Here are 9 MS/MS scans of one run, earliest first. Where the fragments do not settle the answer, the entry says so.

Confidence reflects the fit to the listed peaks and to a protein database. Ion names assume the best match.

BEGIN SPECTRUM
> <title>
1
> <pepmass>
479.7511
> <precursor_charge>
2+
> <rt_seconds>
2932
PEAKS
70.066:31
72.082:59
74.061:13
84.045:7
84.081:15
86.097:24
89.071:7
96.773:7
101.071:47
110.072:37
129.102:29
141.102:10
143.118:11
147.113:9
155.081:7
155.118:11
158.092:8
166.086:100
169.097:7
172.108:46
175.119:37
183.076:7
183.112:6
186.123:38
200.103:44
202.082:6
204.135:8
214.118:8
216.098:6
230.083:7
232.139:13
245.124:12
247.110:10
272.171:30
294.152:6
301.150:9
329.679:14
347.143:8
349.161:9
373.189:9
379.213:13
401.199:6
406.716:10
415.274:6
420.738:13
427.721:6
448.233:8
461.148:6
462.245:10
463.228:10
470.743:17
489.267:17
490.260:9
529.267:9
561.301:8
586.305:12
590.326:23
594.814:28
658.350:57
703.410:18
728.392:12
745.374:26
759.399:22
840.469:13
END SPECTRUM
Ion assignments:
m/z 70.07: imm. P
m/z 72.08: imm. V
m/z 74.06: imm. T
m/z 84.05: imm. E-H2O
m/z 101.07: a1
m/z 158.09: y1-NH3
m/z 172.11: a2
m/z 175.12: y1
m/z 200.10: b2
m/z 245.12: y2-NH3
m/z 301.15: b3
m/z 329.68: y6++
m/z 406.72: y8-H2O++
m/z 470.74: prec-H2O++
m/z 490.26: y4
m/z 561.30: y5
m/z 658.35: y6
m/z 759.40: y7
Proposed sequence: (cam)-AATPAEVSR
How sure: low

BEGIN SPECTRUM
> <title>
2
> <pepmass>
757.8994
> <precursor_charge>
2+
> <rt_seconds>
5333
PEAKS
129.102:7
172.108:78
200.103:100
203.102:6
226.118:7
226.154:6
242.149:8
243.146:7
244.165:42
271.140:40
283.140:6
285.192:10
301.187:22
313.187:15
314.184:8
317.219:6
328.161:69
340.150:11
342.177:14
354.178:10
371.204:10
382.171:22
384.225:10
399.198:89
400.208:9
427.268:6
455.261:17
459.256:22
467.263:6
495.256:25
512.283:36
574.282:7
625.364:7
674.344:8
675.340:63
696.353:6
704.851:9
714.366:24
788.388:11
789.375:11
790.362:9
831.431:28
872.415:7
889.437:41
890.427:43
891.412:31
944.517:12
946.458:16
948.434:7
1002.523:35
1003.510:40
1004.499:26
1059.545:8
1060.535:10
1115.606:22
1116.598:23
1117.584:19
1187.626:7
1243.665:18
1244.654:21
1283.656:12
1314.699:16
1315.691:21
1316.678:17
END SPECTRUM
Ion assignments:
m/z 172.11: a3
m/z 200.10: b3
m/z 313.19: int. QAL
m/z 328.16: b4
m/z 371.20: a5
m/z 382.17: b5-NH3
m/z 399.20: b5
m/z 495.26: b6-NH3
m/z 512.28: b6
m/z 574.28: y5-NH3
m/z 1003.51: y9
m/z 1116.60: y10
m/z 1187.63: y11
m/z 1315.69: y12
Proposed sequence: AAGQALTTPP(ox)LESSR
How sure: very low
Other candidates: AAGQALTTP(ox)PLESSR, very low
These differ only in where the modification sits.

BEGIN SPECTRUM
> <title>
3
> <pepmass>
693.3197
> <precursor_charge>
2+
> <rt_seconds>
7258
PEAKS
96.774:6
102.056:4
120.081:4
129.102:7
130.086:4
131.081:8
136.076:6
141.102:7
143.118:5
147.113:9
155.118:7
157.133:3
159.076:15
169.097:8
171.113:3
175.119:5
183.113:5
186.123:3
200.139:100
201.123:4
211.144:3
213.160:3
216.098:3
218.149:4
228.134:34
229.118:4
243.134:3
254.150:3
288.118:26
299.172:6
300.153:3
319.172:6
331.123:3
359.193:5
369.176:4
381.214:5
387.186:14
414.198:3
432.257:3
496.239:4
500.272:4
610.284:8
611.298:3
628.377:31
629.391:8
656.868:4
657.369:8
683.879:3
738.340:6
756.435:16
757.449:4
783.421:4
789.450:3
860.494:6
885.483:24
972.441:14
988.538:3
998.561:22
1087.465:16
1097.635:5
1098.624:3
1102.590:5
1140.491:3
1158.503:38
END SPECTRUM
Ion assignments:
m/z 120.08: imm. F
m/z 129.10: y1-H2O
m/z 130.09: y1-NH3
m/z 136.08: imm. Y
m/z 147.11: y1
m/z 200.14: a2
m/z 201.12: y2-NH3
m/z 218.15: y2
m/z 228.13: b2
m/z 299.17: b3
m/z 300.15: int. LAD
m/z 381.21: y3
m/z 387.19: int. LADS
m/z 414.20: b4
m/z 496.24: y4
m/z 610.28: y5
m/z 738.34: y6
m/z 972.44: y8
m/z 1087.47: y9
m/z 1140.49: y10-H2O
m/z 1158.50: y10
Proposed sequence: (cam)-GLADSFQNDYAK
How sure: moderate

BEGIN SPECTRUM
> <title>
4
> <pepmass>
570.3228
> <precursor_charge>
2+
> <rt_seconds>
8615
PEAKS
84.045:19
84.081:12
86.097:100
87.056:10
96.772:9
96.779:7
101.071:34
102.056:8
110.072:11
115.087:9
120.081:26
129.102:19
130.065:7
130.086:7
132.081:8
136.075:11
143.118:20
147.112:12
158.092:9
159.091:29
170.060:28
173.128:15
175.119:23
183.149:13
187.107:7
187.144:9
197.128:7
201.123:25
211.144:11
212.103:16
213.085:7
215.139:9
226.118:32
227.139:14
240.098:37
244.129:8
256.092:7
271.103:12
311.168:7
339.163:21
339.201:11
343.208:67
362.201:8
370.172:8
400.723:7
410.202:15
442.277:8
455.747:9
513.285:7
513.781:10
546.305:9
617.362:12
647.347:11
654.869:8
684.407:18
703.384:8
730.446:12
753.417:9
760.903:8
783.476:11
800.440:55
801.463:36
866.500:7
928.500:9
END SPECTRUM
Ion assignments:
m/z 84.05: imm. Q-NH3
m/z 86.10: imm. L/I
m/z 101.07: imm. Q
m/z 158.09: y1-NH3
m/z 159.09: imm. W
m/z 175.12: y1
m/z 183.15: a2
m/z 211.14: b2
m/z 339.20: b3
m/z 400.72: y7++
m/z 455.75: y8-H2O++
m/z 513.29: y9++
m/z 703.38: y6
m/z 800.44: y7
m/z 928.50: y8
Proposed sequence: LPQPWTGALR selected as M+1
How sure: very high

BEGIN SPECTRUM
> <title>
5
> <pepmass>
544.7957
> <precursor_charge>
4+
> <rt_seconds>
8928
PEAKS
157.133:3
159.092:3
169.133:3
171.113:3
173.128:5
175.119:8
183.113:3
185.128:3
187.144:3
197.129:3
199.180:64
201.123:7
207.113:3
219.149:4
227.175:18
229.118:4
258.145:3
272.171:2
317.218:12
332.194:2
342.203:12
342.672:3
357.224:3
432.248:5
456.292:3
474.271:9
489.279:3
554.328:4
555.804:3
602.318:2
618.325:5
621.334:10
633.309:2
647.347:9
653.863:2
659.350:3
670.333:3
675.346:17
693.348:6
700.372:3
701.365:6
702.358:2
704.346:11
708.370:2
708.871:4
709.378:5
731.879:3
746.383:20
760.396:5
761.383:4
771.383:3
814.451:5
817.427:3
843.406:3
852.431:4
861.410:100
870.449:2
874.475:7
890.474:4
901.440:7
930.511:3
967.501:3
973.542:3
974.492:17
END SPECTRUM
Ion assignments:
m/z 159.09: imm. W
m/z 173.13: a2
m/z 175.12: y1
m/z 183.11: b2-H2O
m/z 201.12: b2
m/z 357.22: y3-H2O
m/z 456.29: b4
m/z 489.28: y5
m/z 555.80: y11++
m/z 602.32: b10++
m/z 647.35: y7
m/z 653.86: y13++
m/z 659.35: y18+++
m/z 708.87: b12++
m/z 709.38: b12++ M+1
m/z 852.43: b7-H2O
m/z 870.45: b7
m/z 874.48: y9
m/z 967.50: b8
m/z 973.54: y10
Proposed sequence: VTVRW(ox)PDPVHVNITGGGVTR
How sure: low
Other candidates: VTVRWP(ox)DPVHVNITGGGVTR, very low
These differ only in where the modification sits.

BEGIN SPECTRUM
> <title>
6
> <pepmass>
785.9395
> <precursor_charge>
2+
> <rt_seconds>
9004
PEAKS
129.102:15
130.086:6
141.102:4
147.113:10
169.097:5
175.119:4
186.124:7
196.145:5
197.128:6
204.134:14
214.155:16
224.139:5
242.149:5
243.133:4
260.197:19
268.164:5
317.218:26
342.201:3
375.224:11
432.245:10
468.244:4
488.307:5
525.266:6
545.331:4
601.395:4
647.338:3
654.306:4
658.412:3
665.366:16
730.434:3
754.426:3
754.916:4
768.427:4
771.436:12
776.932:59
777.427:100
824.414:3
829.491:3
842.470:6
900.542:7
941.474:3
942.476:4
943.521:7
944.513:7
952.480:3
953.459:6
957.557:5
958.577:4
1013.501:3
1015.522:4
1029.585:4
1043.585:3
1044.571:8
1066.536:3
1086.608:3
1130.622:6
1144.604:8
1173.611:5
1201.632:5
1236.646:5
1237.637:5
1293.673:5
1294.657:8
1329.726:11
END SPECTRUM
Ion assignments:
m/z 129.10: y1-H2O
m/z 130.09: y1-NH3
m/z 147.11: y1
m/z 214.16: a2
m/z 224.14: b2-H2O
m/z 242.15: b2
m/z 243.13: int. IE
m/z 260.20: y2
m/z 342.20: int. LID
m/z 375.22: y3
m/z 488.31: y4
m/z 525.27: b4-NH3
m/z 601.40: y5
m/z 647.34: b11-H2O++
m/z 654.31: b5-NH3
m/z 665.37: y11++
m/z 730.43: y6
m/z 776.93: prec-H2O++
m/z 777.43: prec-NH3++
m/z 824.41: b7-NH3
m/z 900.54: y8
m/z 952.48: b8-H2O
m/z 953.46: b8-NH3
m/z 1029.59: y9
m/z 1066.54: b9-NH3
m/z 1201.63: y10
m/z 1293.67: b11-H2O
m/z 1294.66: b11-NH3
m/z 1329.73: y11
Proposed sequence: QIKD(cam)EGIELIDLK
How sure: very low
Other candidates: QIK(cam)DEGIELIDLK, very low; QIKDE(cam)GIELIDLK, very low
These differ only in where the modification sits.

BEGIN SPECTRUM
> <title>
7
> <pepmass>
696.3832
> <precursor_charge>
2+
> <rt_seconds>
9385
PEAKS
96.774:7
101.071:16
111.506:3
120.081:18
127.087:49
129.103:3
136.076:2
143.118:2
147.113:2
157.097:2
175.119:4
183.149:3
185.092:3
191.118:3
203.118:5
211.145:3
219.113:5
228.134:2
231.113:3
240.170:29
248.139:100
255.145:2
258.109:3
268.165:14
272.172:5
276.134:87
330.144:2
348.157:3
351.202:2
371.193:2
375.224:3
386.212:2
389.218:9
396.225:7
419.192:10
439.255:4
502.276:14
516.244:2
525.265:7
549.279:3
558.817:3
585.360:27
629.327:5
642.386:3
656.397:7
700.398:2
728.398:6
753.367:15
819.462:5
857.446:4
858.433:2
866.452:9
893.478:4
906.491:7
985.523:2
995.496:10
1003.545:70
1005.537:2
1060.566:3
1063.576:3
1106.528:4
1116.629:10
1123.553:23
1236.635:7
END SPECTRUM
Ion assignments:
m/z 101.07: a1
m/z 120.08: imm. F
m/z 129.10: y1-H2O
m/z 136.08: imm. Y
m/z 147.11: y1
m/z 157.10: int. PS-CO
m/z 183.15: int. LP-CO
m/z 185.09: int. PS
m/z 211.15: int. LP
m/z 248.14: a2
m/z 276.13: b2
m/z 330.14: int. PSY-H2O
m/z 348.16: int. PSY
m/z 375.22: y3
m/z 389.22: b3
m/z 419.19: int. PSYA
m/z 439.26: int. PIVE
m/z 502.28: y9++
m/z 516.24: int. PSYAP
m/z 558.82: y10++
m/z 585.36: y5
m/z 629.33: int. PSYAPI
m/z 656.40: y6
m/z 819.46: y7
m/z 906.49: y8
m/z 1003.55: y9
Proposed sequence: (cam)-AFLPSYAPIVEK
How sure: moderate

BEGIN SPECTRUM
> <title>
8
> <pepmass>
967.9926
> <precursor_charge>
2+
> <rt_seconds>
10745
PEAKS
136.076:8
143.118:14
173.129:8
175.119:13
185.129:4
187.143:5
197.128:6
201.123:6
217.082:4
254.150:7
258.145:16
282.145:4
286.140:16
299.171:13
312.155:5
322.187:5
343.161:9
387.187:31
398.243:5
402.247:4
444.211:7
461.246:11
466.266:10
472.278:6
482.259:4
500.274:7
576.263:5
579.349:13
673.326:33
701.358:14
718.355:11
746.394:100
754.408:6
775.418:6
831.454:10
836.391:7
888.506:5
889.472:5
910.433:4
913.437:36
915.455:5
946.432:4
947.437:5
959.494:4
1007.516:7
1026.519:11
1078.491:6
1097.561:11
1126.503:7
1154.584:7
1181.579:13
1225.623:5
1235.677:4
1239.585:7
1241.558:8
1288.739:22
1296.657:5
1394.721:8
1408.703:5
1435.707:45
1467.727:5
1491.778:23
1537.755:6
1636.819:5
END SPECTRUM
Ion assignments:
m/z 175.12: y1
m/z 258.15: a2
m/z 282.15: int. PPS
m/z 286.14: b2
m/z 343.16: b3
m/z 402.25: y3
m/z 444.21: b4
m/z 466.27: int. PPSLA
m/z 579.35: int. PPSLAL
m/z 701.36: y6
m/z 746.39: y14++
m/z 913.44: y8
m/z 1026.52: y9
m/z 1097.56: y10
m/z 1394.72: y13
m/z 1491.78: y14
Proposed sequence: (cam)-DLGTPPSLALPDSPDQVR
How sure: moderate
Other candidates: D(cam)LGTPPSLALPDSPDQVR, very low
These differ only in where the modification sits.

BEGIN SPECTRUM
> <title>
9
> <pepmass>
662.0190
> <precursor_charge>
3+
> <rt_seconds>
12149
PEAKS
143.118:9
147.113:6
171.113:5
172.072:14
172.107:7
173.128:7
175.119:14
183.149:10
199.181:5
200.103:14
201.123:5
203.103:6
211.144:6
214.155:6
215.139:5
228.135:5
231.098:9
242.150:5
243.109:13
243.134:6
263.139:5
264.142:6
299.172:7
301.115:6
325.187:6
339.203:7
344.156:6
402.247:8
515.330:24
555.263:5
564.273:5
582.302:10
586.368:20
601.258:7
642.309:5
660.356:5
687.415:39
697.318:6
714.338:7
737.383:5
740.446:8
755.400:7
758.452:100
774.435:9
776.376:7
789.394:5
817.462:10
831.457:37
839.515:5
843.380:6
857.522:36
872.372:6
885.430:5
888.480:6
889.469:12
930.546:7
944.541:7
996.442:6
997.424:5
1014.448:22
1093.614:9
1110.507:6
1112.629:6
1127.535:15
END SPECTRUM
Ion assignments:
m/z 147.11: y1
m/z 301.12: b3
m/z 642.31: b6
m/z 737.38: b7-H2O
m/z 755.40: b7
m/z 776.38: y8
m/z 889.47: y9
Proposed sequence: QGDVLELPLQLEDGVAASK selected as M+2
How sure: low
Other candidates: QGDVLELPLQ(deam)LEDGVAASK selected as M+1, very low
A deamidated peptide is hard to tell from a heavier isotope of the unmodified one.

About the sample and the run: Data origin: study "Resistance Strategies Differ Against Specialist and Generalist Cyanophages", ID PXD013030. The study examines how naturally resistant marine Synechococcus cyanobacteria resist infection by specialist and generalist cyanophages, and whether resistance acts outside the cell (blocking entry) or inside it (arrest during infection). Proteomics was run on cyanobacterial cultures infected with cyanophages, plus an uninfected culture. Proteins were cut into peptides with trypsin. Spectra were recorded on Q Exactive using HCD fragmentation.